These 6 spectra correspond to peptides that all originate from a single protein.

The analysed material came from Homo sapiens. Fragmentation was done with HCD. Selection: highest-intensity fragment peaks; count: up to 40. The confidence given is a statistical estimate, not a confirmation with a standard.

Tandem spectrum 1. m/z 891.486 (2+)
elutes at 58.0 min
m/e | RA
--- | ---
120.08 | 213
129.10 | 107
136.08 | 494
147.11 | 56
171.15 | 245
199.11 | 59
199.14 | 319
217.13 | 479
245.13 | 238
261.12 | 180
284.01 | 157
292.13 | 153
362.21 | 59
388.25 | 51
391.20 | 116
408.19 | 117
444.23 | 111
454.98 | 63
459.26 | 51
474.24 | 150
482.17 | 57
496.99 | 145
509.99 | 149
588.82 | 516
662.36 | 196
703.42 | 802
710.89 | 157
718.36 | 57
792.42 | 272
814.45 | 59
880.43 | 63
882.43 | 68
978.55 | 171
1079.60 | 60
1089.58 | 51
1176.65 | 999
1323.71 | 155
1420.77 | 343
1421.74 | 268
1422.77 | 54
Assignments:
* 147.11 = y1+ +K
* 388.25 = y3+ +QL
* 703.42 = y6+ +PAF
* 978.55 = y8+ +FQ
* 1079.60 = y9+ +T
* 1176.65 = y10+ +P
* 588.82 = y10++
* 1323.71 = y11+ +F
* 662.36 = y11++
* 1420.77 = y12+ +P
* 710.89 = y12++
* 792.42 = y13++ +Y
* 199.14 = b2+ +VV
* 362.21 = b3+ +Y
* 459.26 = b4+ +P
* 129.10 = y1-H2O+
* 814.45 = y7-NH3+
* 171.15 = a2+
* 199.11 = int(PT)
* 217.13 = int(PF-CO)
* 245.13 = int(PF)
* 261.12 = int(YP)
* 408.19 = int(YPF)
* 444.23 = int(FQPA)
* 474.24 = int(PTFQ)
* 718.36 = int(PFPTFQ)
* 120.08 = immonium F
* 136.08 = immonium Y
Candidate: VVYPFPTFQPAFQLK - 99%

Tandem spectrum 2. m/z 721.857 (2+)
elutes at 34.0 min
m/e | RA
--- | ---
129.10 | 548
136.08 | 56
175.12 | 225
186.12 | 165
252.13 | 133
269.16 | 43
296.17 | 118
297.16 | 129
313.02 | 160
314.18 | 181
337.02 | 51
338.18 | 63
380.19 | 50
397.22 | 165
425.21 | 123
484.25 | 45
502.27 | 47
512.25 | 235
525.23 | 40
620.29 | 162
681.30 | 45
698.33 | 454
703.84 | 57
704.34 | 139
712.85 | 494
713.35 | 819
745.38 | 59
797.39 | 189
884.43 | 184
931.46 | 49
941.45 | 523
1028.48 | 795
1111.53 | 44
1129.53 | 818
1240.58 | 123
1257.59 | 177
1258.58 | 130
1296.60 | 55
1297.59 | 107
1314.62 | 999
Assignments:
* 175.12 = y1+ +R
* 338.18 = y2+ +Y
* 425.21 = y3+ +S
* 512.25 = y4+ +S
* 698.33 = y5+ +W
* 797.39 = y6+ +V
* 884.43 = y7+ +S
* 941.45 = y8+ +G
* 1028.48 = y9+ +S
* 1129.53 = y10+ +T
* 1257.59 = y11+ +Q
* 1314.62 = y12+ +G
* 186.12 = b2+ +KG
* 314.18 = b3+ +Q
* 502.27 = b5+ +TS
* 745.38 = b8+ +GSV
* 931.46 = b9+ +W
* 681.30 = y5-NH3+
* 620.29 = y11-H2O++
* 1296.60 = y12-H2O+
* 1297.59 = y12-NH3+
* 296.17 = b3-H2O+
* 297.16 = b3-NH3+
* 397.22 = b4-H2O+
* 484.25 = b5-H2O+
* 712.85 = precursor-H2O++
* 713.35 = precursor-NH3++
* 136.08 = immonium Y
Candidate: KGQTSGSVWSSYR - 99%

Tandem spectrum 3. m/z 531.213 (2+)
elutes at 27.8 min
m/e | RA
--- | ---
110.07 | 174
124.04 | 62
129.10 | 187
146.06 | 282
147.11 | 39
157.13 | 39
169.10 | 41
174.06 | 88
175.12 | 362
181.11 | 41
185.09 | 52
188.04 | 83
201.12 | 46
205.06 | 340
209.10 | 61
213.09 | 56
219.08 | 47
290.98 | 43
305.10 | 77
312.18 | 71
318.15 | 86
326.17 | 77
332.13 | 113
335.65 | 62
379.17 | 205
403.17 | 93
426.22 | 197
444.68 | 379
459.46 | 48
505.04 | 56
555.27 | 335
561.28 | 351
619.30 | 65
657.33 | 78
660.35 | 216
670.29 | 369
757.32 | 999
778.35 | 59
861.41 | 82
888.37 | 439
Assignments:
* 175.12 = y1+ +R
* 312.18 = y2+ +H
* 426.22 = y3+ +N
* 555.27 = y4+ +E
* 670.29 = y5+ +D
* 335.65 = y5++
* 757.32 = y6+ +S
* 379.17 = y6++
* 888.37 = y7+ +M
* 444.68 = y7++
* 174.06 = b1+ +[Acetyl]-M
* 305.10 = b2+ +M
* 146.06 = a1+
* 219.08 = int(MS)
* 110.07 = immonium H
Candidate: [Acetyl]-MMSDENHR - 99%

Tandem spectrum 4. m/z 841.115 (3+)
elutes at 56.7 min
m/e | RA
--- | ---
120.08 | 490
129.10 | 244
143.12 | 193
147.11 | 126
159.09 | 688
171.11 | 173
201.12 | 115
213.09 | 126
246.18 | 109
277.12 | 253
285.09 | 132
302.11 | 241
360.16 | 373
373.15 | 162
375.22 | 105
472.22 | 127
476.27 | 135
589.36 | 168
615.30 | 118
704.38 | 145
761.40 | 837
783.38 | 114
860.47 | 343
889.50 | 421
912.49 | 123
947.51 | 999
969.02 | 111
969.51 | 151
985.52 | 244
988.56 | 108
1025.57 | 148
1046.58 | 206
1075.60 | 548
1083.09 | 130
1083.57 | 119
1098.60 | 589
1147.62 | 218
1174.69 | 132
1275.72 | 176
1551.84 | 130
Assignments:
* 147.11 = y1+ +K
* 246.18 = y2+ +V
* 375.22 = y3+ +E
* 476.27 = y4+ +T
* 589.36 = y5+ +L
* 704.38 = y6+ +D
* 761.40 = y7+ +G
* 860.47 = y8+ +V
* 947.51 = y9+ +S
* 1046.58 = y10+ +V
* 1147.62 = y11+ +T
* 985.52 = b9+
* 1098.60 = b10+ +I
* 129.10 = y1-H2O+
* 143.12 = int(VA-CO)
* 171.11 = int(VA)
* 201.12 = int(TV)
* 277.12 = int(FE)
* 302.11 = int(WD)
* 373.15 = int(AWD)
* 472.22 = int(VAWD)
* 120.08 = immonium F
* 159.09 = immonium W
Candidate: KVAWDLNTGIFETVSVGDLTEVK - 99%

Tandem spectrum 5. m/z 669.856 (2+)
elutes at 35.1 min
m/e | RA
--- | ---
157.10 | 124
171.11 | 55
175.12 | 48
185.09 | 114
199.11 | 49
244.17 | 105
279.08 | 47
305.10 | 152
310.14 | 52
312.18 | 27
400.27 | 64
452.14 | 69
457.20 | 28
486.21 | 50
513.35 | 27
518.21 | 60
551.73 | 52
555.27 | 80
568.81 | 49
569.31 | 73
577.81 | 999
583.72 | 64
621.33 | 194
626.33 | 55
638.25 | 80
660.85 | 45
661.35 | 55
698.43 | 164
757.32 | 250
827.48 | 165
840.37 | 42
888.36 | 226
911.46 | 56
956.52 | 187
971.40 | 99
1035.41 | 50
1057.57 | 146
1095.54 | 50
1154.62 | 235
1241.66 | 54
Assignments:
* 244.17 = y2+ +PK
* 400.27 = y3+ +R
* 513.35 = y4+ +L
* 698.43 = y6+ +GQ
* 827.48 = y7+ +E
* 956.52 = y8+ +E
* 1057.57 = y9+ +T
* 1154.62 = y10+ +P
* 577.81 = y10++
* 1241.66 = y11+ +S
* 621.33 = y11++
* 185.09 = b2+ +PS
* 1095.54 = b10+
* 568.81 = y10-H2O++
* 569.31 = y10-NH3++
* 157.10 = a2+
* 660.85 = precursor-H2O++
* 171.11 = int(PT-CO)
* 199.11 = int(PT)
* 457.20 = int(PTEE)
* 661.35 = precursor-H2O++ iso1
Candidate: PSPTEEGQLRPK - 99%

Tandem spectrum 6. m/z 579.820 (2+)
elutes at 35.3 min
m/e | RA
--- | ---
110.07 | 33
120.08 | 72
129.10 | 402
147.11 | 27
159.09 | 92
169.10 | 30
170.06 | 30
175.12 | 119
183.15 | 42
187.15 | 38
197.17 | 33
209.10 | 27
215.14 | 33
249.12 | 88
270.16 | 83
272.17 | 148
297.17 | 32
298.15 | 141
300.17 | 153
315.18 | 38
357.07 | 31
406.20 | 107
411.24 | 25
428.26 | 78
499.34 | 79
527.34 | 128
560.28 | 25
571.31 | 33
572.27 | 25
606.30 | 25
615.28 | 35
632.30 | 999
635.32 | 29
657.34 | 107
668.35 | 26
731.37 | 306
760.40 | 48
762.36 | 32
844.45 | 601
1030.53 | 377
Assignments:
* 175.12 = y1+ +R
* 406.20 = y4+ +SSG
* 632.30 = y6+ +PE
* 731.37 = y7+ +V
* 844.45 = y8+ +L
* 1030.53 = y9+ +W
* 315.18 = b2+ +KW
* 428.26 = b3+ +L
* 527.34 = b4+ +V
* 615.28 = y6-NH3+
* 297.17 = b2-H2O+
* 298.15 = b2-NH3+
* 411.24 = b3-NH3+
* 499.34 = a4+
* 571.31 = precursor-NH3++
* 272.17 = int(WL-CO)
* 300.17 = int(WL)
* 159.09 = immonium W
Candidate: KWLVPESSGR - 99%

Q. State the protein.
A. DDB1- and CUL4-associated factor 15 (DCAF15, Q66K64).

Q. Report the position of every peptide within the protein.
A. MMSDENHR (171-178), VVYPFPTFQPAFQLK (224-238), PSPTEEGQLRPK (500-511), KVAWDLNTGIFETVSVGDLTEVK (518-540), KGQTSGSVWSSYR (540-552), KWLVPESSGR (561-570).

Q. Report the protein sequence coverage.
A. Coverage 13% (80/600 residues).